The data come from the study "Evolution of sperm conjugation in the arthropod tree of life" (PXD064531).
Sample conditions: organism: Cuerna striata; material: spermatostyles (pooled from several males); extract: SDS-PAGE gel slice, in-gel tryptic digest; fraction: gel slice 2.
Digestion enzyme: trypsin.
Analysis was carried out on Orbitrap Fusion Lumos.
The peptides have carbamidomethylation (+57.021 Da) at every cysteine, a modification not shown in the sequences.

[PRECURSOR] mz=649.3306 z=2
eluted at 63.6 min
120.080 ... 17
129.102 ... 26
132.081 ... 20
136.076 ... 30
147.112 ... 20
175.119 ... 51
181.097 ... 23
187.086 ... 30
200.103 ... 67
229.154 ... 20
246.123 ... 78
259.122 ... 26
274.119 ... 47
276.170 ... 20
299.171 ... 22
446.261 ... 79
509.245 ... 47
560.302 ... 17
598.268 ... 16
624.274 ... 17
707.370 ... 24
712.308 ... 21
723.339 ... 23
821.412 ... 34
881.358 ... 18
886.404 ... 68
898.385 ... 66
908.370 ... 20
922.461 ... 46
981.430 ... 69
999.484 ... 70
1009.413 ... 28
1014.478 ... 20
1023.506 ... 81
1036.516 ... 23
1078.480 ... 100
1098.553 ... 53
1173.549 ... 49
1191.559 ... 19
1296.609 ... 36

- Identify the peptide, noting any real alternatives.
  AQVLYVDYGNR
Probability: 99%
Also possible: nothing close

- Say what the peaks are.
  999.484 y8, 886.404 y7, 200.103 b2, 1098.553 y9, 175.119 y1, 509.245 y4, 136.076 imm. Y, 723.339 y6, 299.171 b3, 624.274 y5

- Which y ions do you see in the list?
  y1, y4, y5, y6, y7, y8 and y9.

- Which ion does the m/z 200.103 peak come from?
  For m/z 200.103, the assignment is b2: the first 2 residues (AQ), charge 1+.

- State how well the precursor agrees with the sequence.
  Calculated m/z 649.3304 implies an error of +0.3 ppm.